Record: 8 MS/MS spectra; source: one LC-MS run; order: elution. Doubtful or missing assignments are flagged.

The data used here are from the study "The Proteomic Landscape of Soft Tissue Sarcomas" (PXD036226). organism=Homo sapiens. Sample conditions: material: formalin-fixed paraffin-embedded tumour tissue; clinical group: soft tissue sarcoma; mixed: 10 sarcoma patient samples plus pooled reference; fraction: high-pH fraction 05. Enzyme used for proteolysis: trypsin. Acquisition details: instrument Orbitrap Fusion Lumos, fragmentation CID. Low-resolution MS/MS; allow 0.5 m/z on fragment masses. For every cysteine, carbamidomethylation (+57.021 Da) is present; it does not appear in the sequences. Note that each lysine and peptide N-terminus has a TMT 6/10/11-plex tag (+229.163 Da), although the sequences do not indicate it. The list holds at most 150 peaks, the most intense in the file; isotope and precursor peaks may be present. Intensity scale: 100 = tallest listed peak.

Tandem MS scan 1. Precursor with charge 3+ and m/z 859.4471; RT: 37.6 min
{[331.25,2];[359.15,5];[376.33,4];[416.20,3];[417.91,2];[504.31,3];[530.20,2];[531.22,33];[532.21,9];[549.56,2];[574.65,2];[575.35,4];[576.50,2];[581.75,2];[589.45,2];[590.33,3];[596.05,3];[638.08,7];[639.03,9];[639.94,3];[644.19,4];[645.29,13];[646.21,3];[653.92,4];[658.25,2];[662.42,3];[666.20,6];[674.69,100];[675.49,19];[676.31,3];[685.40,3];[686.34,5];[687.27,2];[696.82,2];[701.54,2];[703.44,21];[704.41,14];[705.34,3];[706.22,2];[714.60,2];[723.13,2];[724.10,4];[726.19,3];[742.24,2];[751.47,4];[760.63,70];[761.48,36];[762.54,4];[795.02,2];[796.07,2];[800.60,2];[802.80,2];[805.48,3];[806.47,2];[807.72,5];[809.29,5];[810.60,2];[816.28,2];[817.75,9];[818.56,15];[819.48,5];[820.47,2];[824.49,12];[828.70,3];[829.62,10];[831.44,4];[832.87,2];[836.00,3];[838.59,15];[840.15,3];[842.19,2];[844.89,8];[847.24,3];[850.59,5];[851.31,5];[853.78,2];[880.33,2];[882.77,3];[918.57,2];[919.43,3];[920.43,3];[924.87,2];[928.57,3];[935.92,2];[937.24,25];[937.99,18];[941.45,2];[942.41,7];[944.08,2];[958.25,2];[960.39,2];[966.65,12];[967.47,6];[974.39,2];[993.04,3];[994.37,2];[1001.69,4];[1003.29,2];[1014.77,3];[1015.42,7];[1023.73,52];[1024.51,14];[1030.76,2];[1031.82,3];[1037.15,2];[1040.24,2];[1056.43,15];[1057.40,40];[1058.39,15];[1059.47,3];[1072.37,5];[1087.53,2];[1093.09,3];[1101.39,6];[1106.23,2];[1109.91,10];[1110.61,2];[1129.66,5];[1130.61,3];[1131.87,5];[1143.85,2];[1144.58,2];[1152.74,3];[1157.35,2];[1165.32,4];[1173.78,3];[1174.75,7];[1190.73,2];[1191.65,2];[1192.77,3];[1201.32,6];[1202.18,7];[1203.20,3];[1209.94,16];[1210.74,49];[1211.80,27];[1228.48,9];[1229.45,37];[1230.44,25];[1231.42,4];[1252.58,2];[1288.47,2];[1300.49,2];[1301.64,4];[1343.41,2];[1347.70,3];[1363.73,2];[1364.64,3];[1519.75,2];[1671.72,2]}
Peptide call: EGN(+0.98)NPAEN(+0.98)GDAKTDQAQK - 90% or EGNN(+0.98)PAEN(+0.98)GDAKTDQAQK - 5%
Source protein: Non-histone chromosomal protein HMG-17 (HMGN2, P05204) | Protein positions: 65-82 | Observed mass: 2575.319 Da
Fragment assignments, assuming the first: 376.33 -> y1 | 504.31 -> y2 | 575.35 -> y3 | 703.44 -> y4 | 919.43 -> y6 | 1347.70 -> y8 | 674.69 -> y8^2 | 1519.75 -> y10 | 760.63 -> y10^2 | 817.75 -> y11^2 | 966.65 -> y14^2 | 1023.73 -> y15^2 | 1109.91 -> y17^2 | 359.15 -> b1 | 416.20 -> b2 | 531.22 -> b3 | 645.29 -> b4 | 942.41 -> b7 | 1057.40 -> b8 | 1229.45 -> b10 | 1300.49 -> b11 | 829.62 -> b12^2 | 937.24 -> b14^2 | 685.40 -> y4-18 | 686.34 -> y4-17 | 532.21 -> b3 iso1 | 646.21 -> b4 iso1 | 687.27 -> y4-17 iso1 | 1058.39 -> b8 iso1 | 1230.44 -> b10 iso1

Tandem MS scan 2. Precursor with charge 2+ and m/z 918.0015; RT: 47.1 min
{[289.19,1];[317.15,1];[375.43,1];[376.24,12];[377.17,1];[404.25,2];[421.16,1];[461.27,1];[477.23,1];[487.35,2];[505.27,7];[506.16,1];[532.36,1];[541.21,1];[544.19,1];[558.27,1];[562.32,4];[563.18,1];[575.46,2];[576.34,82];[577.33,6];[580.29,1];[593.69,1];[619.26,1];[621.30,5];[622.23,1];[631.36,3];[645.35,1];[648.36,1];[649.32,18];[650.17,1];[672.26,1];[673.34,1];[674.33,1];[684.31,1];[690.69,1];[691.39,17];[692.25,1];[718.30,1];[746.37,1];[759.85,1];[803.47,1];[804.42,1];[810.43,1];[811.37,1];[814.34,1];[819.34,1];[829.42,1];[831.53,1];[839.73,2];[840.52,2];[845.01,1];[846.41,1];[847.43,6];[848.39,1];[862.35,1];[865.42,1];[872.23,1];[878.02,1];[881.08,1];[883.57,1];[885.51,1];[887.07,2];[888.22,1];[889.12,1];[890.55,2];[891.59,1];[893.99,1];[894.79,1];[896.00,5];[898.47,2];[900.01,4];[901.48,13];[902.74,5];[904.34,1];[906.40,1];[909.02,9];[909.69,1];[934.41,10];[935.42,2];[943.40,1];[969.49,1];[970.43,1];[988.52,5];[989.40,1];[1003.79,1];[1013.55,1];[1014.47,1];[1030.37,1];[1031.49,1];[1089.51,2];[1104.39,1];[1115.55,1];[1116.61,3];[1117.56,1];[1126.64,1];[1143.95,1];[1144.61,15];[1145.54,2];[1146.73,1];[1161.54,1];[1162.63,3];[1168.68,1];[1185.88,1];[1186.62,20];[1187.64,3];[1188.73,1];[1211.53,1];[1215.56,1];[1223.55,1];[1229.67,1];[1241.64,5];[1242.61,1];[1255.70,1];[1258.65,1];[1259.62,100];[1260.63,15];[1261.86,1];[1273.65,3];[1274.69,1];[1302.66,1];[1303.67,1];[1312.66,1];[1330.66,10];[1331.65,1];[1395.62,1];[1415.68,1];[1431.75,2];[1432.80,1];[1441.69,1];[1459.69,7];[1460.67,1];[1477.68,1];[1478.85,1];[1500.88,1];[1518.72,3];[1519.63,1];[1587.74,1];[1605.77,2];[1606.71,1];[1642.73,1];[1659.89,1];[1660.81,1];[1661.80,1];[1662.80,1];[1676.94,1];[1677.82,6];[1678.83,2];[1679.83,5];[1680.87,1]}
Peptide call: SSTGSPTSPLN(+0.98)AEK - 95%
Source protein: Myosin light chain kinase, smooth muscle (MYLK, Q15746) | Protein positions: 1772-1785 | Observed mass: 1833.988 Da
Fragment assignments: 576.34 -> y3 | 691.39 -> y4 | 901.48 -> y6 | 988.52 -> y7 | 1089.51 -> y8 | 1186.62 -> y9 | 1273.65 -> y10 | 1431.75 -> y12 | 1518.72 -> y13 | 562.32 -> b4 | 649.32 -> b5 | 847.43 -> b7 | 934.41 -> b8 | 1144.61 -> b10 | 1259.62 -> b11 | 1459.69 -> b13 | 631.36 -> b5-18 | 1241.64 -> b11-18 | 621.30 -> a5 | 1116.61 -> a10 | 376.24 -> y1 or a2 | 1330.66 -> y11 or b12 | 909.02 -> precursor-18^2 | 563.18 -> b4 iso1 | 577.33 -> y3 iso1 | 650.17 -> b5 iso1 | 692.25 -> y4 iso1 | 848.39 -> b7 iso1 | 935.42 -> b8 iso1 | 989.40 -> y7 iso1 | 1145.54 -> b10 iso1 | 1187.64 -> y9 iso1 | 1260.63 -> b11 iso1 | 1274.69 -> y10 iso1 | 1432.80 -> y12 iso1 | 1460.67 -> b13 iso1 | 1519.63 -> y13 iso1

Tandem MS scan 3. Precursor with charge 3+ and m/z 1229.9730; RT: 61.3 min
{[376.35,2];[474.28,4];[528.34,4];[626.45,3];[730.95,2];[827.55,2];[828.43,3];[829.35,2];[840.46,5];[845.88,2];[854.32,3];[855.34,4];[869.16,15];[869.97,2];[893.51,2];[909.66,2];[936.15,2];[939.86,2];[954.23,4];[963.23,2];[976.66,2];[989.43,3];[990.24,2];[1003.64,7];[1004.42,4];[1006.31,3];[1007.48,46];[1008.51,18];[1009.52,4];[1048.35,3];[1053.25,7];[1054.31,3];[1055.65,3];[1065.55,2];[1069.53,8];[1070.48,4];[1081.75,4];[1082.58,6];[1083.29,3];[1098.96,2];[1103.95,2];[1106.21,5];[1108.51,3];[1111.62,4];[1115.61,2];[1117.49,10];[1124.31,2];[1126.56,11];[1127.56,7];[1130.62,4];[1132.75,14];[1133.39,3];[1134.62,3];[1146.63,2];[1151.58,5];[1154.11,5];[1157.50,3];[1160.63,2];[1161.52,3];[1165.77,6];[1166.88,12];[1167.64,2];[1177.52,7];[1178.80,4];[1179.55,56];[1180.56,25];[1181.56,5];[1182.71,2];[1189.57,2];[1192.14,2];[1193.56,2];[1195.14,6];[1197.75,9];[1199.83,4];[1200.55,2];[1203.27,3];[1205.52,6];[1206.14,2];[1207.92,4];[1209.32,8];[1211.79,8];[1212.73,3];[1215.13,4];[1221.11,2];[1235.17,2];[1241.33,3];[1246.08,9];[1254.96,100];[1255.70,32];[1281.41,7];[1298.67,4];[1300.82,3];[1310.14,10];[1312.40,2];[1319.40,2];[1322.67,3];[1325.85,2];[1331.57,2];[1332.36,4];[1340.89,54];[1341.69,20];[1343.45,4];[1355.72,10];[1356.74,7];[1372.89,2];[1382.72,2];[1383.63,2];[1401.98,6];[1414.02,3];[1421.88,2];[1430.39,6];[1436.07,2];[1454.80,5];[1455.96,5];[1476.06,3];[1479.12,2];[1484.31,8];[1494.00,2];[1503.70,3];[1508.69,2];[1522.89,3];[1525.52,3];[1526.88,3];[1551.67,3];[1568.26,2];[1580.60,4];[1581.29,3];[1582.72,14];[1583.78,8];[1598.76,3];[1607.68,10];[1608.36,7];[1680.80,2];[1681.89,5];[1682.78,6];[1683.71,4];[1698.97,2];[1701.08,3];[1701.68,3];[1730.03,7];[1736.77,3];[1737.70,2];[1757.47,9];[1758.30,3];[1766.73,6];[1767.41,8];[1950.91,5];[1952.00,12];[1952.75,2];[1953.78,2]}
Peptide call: GPSGPP(+15.99)GP(+15.99)DGNKGEP(+15.99)GVVGAVGTAGPSGPSGLP(+15.99)GER - 35% or GPSGP(+15.99)P(+15.99)GPDGNKGEP(+15.99)GVVGAVGTAGPSGPSGLP(+15.99)GER - 25%
Observed mass: 3686.897 Da
Fragment assignments, assuming the first: 474.28 -> y4 | 828.43 -> y8 | 1069.53 -> y11 | 1126.56 -> y12 | 1197.75 -> y13 | 1298.67 -> y14 | 1355.72 -> y15 | 1454.80 -> y16 | 1582.72 -> y18 | 1681.89 -> y19 | 1950.91 -> y22 | 528.34 -> b4 | 1117.49 -> b20^2 | 1166.88 -> b21^2 | 1246.08 -> b23^2 | 1310.14 -> b25^2 | 1522.89 -> b30^2 | 1607.68 -> b32^2 | 1757.47 -> b35^2 | 1179.55 -> y13-18 | 829.35 -> y8 iso1 | 1070.48 -> y11 iso1 | 1127.56 -> y12 iso1 | 1180.56 -> y13-18 iso1 | 1356.74 -> y15 iso1 | 1455.96 -> y16 iso1 | 1583.78 -> y18 iso1 | 1682.78 -> y19 iso1

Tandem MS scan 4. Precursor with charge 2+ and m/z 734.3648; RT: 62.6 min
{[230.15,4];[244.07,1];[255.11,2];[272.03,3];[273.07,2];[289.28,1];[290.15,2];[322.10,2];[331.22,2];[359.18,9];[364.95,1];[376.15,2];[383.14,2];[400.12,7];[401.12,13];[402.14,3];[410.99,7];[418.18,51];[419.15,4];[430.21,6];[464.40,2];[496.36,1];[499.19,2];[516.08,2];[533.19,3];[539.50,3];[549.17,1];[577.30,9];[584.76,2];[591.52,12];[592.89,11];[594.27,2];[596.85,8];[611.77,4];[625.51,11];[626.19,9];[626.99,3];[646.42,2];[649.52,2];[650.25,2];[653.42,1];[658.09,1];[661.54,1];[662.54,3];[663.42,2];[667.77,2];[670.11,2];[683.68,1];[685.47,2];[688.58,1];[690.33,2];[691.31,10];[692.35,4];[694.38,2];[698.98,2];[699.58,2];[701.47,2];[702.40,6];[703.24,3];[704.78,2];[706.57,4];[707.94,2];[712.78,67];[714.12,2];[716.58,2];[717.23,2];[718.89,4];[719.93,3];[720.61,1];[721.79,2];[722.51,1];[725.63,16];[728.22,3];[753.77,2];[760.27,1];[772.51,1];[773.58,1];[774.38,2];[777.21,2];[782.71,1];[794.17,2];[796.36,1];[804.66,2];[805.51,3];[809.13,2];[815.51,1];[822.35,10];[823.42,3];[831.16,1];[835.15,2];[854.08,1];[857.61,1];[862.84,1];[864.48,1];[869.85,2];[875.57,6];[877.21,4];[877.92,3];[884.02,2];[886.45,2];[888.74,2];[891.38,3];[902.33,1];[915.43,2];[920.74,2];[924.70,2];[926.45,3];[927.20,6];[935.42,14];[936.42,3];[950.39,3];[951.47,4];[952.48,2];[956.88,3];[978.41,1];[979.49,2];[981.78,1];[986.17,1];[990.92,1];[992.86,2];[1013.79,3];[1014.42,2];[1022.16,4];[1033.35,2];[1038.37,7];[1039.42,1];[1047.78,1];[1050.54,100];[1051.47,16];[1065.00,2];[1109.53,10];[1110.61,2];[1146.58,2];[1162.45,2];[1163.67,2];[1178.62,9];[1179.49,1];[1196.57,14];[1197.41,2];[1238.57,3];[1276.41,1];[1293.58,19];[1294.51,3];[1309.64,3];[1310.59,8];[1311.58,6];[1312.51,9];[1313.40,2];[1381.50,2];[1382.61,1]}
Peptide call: EAFNMIDQN(+0.98)R - 98%
Observed mass: 1466.715 Da
Fragment assignments: 290.15 -> y2 | 418.18 -> y3 | 533.19 -> y4 | 646.42 -> y5 | 891.38 -> y7 | 1038.37 -> y8 | 1109.53 -> y9 | 359.18 -> b1 | 430.21 -> b2 | 577.30 -> b3 | 691.31 -> b4 | 822.35 -> b5 | 935.42 -> b6 | 1050.54 -> b7 | 1178.62 -> b8 | 1293.58 -> b9 | 272.03 -> y2-18 | 400.12 -> y3-18 | 401.12 -> y3-17 | 331.22 -> a1 | 725.63 -> precursor-18^2 | 419.15 -> y3 iso1 | 692.35 -> b4 iso1 | 823.42 -> b5 iso1 | 936.42 -> b6 iso1 | 1039.42 -> y8 iso1 | 1051.47 -> b7 iso1 | 1110.61 -> y9 iso1 | 1179.49 -> b8 iso1 | 1294.51 -> b9 iso1

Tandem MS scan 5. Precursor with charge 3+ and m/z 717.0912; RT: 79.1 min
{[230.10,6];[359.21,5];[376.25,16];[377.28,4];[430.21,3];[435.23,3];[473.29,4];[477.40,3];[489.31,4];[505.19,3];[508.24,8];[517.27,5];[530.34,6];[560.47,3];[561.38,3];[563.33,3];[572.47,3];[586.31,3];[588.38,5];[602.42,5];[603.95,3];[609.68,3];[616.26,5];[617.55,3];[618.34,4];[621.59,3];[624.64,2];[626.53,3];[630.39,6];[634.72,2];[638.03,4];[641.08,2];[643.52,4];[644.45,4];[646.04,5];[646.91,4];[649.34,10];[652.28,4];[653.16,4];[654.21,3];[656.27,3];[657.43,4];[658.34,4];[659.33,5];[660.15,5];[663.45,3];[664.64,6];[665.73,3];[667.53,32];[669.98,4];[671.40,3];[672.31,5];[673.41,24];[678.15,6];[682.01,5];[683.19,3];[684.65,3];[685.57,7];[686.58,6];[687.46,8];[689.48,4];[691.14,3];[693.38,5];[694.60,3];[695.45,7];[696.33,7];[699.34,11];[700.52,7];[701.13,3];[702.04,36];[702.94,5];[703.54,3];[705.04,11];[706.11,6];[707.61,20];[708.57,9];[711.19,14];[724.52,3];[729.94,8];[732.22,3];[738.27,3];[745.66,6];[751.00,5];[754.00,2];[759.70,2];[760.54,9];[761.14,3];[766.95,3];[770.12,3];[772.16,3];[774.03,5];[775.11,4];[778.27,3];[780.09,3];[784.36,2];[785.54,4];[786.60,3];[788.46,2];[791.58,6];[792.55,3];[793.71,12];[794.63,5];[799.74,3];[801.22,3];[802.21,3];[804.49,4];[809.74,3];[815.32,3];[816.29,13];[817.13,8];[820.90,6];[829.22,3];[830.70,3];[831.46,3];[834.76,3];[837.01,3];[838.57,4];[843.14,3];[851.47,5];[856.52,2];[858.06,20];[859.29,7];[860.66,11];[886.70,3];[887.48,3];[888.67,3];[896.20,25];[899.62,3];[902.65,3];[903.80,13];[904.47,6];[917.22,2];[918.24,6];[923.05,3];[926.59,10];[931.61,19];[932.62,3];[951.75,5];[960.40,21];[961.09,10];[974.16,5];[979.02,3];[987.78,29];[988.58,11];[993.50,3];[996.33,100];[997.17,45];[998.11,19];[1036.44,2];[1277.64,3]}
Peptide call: EASLGE(+14.02)ASKLQQFLR - 45%
Observed mass: 2148.252 Da
Fragment assignments: 435.23 -> y3 | 563.33 -> y4 | 804.49 -> y6 | 760.54 -> y11^2 | 860.66 -> y13^2 | 896.20 -> y14^2 | 359.21 -> b1 | 430.21 -> b2 | 517.27 -> b3 | 630.39 -> b4 | 687.46 -> b5 | 858.06 -> b12^2 | 931.61 -> b13^2 | 673.41 -> b9^2 or y5-18 | 711.19 -> precursor-18^3

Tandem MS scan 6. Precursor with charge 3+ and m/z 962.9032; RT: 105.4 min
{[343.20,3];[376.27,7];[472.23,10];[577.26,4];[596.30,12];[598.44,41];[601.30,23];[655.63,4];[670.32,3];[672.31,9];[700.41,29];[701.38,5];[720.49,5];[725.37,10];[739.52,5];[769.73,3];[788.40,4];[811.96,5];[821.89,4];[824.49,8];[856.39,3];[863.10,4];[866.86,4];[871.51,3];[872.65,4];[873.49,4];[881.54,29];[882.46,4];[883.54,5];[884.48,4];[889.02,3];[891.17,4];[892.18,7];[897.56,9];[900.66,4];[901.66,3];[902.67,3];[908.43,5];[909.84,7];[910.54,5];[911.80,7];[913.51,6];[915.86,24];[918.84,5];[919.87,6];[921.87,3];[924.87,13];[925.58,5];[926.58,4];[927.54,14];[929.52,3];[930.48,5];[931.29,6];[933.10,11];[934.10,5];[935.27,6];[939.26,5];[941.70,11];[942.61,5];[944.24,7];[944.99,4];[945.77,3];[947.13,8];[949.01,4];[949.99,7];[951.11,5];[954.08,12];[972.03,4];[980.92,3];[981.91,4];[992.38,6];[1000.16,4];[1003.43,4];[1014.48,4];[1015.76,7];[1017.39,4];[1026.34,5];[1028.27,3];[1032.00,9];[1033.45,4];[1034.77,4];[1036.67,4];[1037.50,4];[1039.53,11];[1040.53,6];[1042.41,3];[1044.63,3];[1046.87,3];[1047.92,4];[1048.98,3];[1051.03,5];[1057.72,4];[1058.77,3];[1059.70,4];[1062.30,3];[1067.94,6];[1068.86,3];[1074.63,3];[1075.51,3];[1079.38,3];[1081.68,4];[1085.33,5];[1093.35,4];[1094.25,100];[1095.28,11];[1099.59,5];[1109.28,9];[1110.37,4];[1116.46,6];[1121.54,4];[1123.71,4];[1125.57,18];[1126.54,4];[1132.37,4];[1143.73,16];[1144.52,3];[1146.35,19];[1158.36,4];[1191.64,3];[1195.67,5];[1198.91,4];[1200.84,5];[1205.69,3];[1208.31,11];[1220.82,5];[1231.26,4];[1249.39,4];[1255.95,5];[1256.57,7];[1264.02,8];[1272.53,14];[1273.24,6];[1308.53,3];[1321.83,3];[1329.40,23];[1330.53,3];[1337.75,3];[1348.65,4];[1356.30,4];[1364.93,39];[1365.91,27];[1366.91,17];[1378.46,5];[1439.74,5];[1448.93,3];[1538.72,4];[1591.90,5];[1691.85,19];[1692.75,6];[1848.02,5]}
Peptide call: IEEVPELPLVVEDKVE(+14.02)GYK - 30% or IEEVPELPLVVE(+14.02)DKVEGYK - 30% or IEEVPELPLVVED(+14.02)KVEGYK - 25%
Source protein: Large ribosomal subunit protein uL4 (RPL4, P36578) | Protein positions: 144-162 | Observed mass: 2885.688 Da
Fragment assignments, assuming the first: 376.27 -> y1 | 596.30 -> y3 | 1195.67 -> y6 | 598.44 -> y6^2 | 1439.74 -> y8 | 1848.02 -> y12 | 924.87 -> y12^2 | 1094.25 -> y15^2 | 1143.73 -> y16^2 | 1208.31 -> y17^2 | 1272.53 -> y18^2 | 343.20 -> b1 | 472.23 -> b2 | 601.30 -> b3 | 700.41 -> b4 | 1039.53 -> b7 | 1348.65 -> b10 | 1691.85 -> b13 | 1074.63 -> b15^2 | 1146.35 -> b16^2 | 908.43 -> b6-18 | 672.31 -> a4 | 701.38 -> b4 iso1 | 1040.53 -> b7 iso1 | 1692.75 -> b13 iso1

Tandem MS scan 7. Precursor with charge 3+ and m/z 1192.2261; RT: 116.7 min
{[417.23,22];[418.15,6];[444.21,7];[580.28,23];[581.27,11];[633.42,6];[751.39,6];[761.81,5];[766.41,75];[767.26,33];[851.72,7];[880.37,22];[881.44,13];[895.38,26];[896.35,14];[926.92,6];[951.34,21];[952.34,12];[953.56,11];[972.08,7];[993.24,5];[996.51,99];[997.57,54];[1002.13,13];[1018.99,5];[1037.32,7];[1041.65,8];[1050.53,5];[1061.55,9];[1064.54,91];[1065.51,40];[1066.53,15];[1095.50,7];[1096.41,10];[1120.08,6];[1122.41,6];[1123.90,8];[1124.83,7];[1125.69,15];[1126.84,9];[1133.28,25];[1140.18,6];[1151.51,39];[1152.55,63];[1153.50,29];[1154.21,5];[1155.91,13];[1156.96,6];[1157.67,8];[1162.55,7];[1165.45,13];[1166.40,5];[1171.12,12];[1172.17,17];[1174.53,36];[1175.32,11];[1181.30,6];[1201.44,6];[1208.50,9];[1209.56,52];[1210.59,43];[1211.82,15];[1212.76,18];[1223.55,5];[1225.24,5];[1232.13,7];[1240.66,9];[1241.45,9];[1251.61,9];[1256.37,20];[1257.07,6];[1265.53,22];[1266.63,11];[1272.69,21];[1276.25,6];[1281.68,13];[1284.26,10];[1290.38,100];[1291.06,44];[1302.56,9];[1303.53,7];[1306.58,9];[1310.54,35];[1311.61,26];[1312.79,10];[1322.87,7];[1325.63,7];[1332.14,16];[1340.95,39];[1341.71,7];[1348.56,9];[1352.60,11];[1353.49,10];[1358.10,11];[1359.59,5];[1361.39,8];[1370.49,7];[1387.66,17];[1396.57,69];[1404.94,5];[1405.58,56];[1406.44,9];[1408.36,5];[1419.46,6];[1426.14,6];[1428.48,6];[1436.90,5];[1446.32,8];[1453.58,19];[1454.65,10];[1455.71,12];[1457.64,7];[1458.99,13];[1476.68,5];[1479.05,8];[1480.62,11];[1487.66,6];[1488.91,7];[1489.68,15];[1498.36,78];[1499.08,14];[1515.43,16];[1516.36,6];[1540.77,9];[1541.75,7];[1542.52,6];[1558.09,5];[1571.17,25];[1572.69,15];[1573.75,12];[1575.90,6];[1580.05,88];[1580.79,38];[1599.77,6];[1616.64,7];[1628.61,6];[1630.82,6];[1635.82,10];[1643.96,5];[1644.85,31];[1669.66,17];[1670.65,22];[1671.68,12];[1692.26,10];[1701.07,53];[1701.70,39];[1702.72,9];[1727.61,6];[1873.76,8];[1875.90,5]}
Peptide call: VN(+0.98)GSYEALSGGSTSEGFEDFTGGVTEWYELR - 90%
Source protein: Calpain-1 catalytic subunit (CAPN1, P07384) | Protein positions: 198-228 | Observed mass: 3573.656 Da
Fragment assignments: 417.23 -> y3 | 580.28 -> y4 | 766.41 -> y5 | 895.38 -> y6 | 996.51 -> y7 | 1095.50 -> y8 | 1152.55 -> y9 | 1209.56 -> y10 | 1310.54 -> y11 | 1457.64 -> y12 | 1572.69 -> y13 | 1701.70 -> y14 | 1061.55 -> y18^2 | 1212.76 -> y22^2 | 1256.37 -> y23^2 | 1348.56 -> y25^2 | 444.21 -> b2 | 751.39 -> b5 | 880.37 -> b6 | 951.34 -> b7 | 1064.54 -> b8 | 1151.51 -> b9 | 1208.50 -> b10 | 1265.53 -> b11 | 1352.60 -> b12 | 1453.58 -> b13 | 1540.77 -> b14 | 1669.66 -> b15 | 1873.76 -> b17 | 1002.13 -> b18^2 | 1133.28 -> b20^2 | 1240.66 -> b23^2 | 1290.38 -> b24^2 | 1340.95 -> b25^2 | 1405.58 -> b26^2 | 1498.36 -> b27^2 | 1580.05 -> b28^2 | 1701.07 -> b30^2 | 1050.53 -> b19-18^2 | 1174.53 -> b21-18^2 | 418.15 -> y3 iso1 | 581.27 -> y4 iso1 | 767.26 -> y5 iso1 | 881.44 -> b6 iso1 | 896.35 -> y6 iso1 | 952.34 -> b7 iso1 | 997.57 -> y7 iso1 | 1065.51 -> b8 iso1 | 1153.50 -> y9 iso1 | 1210.59 -> y10 iso1 | 1266.63 -> b11 iso1 | 1311.61 -> y11 iso1 | 1353.49 -> b12 iso1 | 1454.65 -> b13 iso1 | 1541.75 -> b14 iso1 | 1573.75 -> y13 iso1 | 1702.72 -> y14 iso1

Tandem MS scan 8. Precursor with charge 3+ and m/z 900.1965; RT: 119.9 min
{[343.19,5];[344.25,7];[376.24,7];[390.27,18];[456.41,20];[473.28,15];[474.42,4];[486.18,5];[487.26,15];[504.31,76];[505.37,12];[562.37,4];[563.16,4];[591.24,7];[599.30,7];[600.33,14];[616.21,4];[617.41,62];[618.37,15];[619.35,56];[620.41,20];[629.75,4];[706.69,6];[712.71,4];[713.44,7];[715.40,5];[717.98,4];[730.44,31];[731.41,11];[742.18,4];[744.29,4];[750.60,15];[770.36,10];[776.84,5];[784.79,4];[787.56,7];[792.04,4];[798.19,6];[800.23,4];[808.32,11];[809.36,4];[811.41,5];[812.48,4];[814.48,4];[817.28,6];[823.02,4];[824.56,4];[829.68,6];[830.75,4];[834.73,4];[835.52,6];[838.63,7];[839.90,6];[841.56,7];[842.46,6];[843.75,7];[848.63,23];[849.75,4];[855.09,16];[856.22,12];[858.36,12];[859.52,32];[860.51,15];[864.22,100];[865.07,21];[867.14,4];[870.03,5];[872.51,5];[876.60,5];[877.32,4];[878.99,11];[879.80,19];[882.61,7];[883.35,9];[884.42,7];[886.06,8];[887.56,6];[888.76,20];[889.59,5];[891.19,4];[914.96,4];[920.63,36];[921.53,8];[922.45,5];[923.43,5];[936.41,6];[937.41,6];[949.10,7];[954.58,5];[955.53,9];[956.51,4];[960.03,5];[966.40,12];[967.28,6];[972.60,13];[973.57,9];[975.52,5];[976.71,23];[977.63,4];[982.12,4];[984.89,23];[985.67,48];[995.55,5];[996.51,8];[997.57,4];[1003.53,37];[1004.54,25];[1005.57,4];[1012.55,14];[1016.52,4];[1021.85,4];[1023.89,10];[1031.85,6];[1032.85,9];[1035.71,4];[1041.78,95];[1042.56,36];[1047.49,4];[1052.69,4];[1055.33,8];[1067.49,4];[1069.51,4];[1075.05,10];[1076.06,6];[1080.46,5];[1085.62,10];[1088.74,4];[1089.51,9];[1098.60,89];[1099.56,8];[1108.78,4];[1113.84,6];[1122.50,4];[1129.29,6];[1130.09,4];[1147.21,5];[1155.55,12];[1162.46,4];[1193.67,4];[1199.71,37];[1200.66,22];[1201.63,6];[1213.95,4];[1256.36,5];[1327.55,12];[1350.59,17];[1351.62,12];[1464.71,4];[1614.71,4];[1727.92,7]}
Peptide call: unidentified
Observed mass: 2697.568 Da